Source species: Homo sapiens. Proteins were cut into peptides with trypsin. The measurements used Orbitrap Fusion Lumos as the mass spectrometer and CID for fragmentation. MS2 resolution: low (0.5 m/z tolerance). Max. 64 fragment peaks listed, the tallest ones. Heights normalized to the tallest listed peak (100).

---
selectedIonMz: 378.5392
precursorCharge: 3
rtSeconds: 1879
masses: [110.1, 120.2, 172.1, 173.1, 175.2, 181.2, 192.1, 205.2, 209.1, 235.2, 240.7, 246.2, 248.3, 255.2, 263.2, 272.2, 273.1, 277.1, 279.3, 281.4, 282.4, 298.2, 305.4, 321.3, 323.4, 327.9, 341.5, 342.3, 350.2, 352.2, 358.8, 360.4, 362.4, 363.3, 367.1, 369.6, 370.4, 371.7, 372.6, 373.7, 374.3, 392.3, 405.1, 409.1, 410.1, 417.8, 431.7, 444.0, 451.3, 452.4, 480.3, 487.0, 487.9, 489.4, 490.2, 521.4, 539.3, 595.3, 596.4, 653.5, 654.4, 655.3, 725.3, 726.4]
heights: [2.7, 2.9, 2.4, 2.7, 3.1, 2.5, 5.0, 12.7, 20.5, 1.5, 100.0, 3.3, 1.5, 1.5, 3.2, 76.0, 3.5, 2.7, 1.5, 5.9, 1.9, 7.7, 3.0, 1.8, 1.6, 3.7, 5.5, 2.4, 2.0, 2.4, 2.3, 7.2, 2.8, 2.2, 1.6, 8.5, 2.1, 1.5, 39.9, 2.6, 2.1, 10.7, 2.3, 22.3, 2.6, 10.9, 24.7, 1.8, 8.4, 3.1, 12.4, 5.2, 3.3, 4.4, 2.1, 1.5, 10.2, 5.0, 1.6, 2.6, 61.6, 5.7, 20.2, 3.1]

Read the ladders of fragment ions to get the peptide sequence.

The precursor at m/z 378.5392, charge 3+, has a neutral mass of 1132.596 Da.

y series from the C-terminal end, starting value H2O + H+ (19.018):
y1 175.2: +156.2 = R
y2 272.2: +97.0 = P
y3 409.1: +136.9 = H
y ion 595.3: +186.2 = a gap, perhaps W, or A + D, or E + G, or S + V
Subtract the last y ion from the whole peptide (MH+): 538.3 = a gap, perhaps A + Y, or F + S, or H + P, or M(+15.99) + S, after taking off the terminal +304.21

From the N-terminus, the b series, with one proton (1.007) as its origin:
b1 392.3: +391.3 = S with the terminal +304.21
b2 539.3: +147.0 = F
b3 654.4: +115.1 = D
b4 725.3: +70.9 = A
Between the last b ion and the whole peptide (MH+ - H2O): 390.3 = residues not identified by this step

The spectrum is assigned to [TMTpro]-SFDAHPR, calculated mass 1132.595 Da.

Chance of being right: 0.99
Assigned peaks: 175.2 is y1; 272.2 is y2; 409.1 is y3; 205.2 is y3++; 240.7 is y4++; 595.3 is y5; 298.2 is y5++; 392.3 is b1; 539.3 is b2; 654.4 is b3; 725.3 is b4; 431.7 is b5++; 480.3 is y4 or b6++; 372.6 is precursor-H2O+++; 110.1 is Imm-H; 120.2 is Imm-F; 410.1 is y3 iso1; 596.4 is y5 iso1; 655.3 is b3 iso1; 726.4 is b4 iso1